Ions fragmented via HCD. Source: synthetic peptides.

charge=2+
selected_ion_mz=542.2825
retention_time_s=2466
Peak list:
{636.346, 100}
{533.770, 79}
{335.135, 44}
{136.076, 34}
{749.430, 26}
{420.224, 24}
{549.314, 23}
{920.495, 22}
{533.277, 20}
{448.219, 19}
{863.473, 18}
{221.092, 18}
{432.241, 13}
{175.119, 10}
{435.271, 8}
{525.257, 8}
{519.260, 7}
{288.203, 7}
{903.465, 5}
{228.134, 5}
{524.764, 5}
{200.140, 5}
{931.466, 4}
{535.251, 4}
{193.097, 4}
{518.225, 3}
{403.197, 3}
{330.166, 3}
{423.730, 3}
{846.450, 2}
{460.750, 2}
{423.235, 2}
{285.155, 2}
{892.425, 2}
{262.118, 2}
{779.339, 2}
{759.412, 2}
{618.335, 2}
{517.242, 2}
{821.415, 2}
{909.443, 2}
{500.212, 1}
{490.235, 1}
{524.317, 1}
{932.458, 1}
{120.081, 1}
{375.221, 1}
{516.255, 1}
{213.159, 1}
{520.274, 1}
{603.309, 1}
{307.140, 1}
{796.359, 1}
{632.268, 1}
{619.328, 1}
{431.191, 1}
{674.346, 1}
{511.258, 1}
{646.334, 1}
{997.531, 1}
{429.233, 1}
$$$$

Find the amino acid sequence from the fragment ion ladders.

Converting the precursor at m/z 542.2825 (2+) to neutral mass gives 1082.550 Da.

The y ladder begins at 19.018 (water plus a proton) and is read from the C-terminus:
y1 175.119: +156.101 = R
y2 288.203: +113.084 = L/I
y3 435.271: +147.068 = F
y4 549.314: +114.043 = N
y5 636.346: +87.032 = S
y6 749.430: +113.084 = L/I
y7 863.473: +114.043 = N
y8 920.495: +57.022 = G
MH+ minus the last y ion: 163.06 = Y

b ions, from the N-terminus, starting at a proton (1.007):
b2 221.092: +220.085 = a gap (could be G + Y, in either order)
b3 335.135: +114.043 = N
b4 448.219: +113.084 = L/I
b5 535.251: +87.032 = S
b7 796.359: +261.108 = a gap (could be F + N, in either order)
b8 909.443: +113.084 = L/I
Last b -> MH+ - H2O (whole peptide): 156.10 = R

matched_peptide = YGNLSNFLR; calculated_mass = 1082.551 Da. Note that the steps do not separate L from I.

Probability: 99%
Assignments: {"636.346": "y5", "533.770": "parent-NH3++", "335.135": "b3", "136.076": "Y immonium", "749.430": "y6", "420.224": "a4", "549.314": "y4", "920.495": "y8", "533.277": "parent-H2O++", "448.219": "b4", "863.473": "y7", "221.092": "b2", "432.241": "y7++", "175.119": "y1", "435.271": "y3", "288.203": "y2", "903.465": "y8-NH3", "228.134": "int(NL)", "200.140": "int(NL-CO)", "535.251": "b5", "193.097": "a2", "518.225": "b5-NH3", "423.730": "y7-NH3++", "846.450": "y7-NH3", "460.750": "y8++", "423.235": "y7-H2O++", "285.155": "int(GNL)", "892.425": "b8-NH3", "262.118": "int(NF)", "779.339": "b7-NH3", "618.335": "y5-H2O", "517.242": "b5-H2O", "909.443": "b8", "120.081": "F immonium", "375.221": "y6++", "307.140": "a3", "796.359": "b7", "632.268": "b6-NH3", "431.191": "b4-NH3"}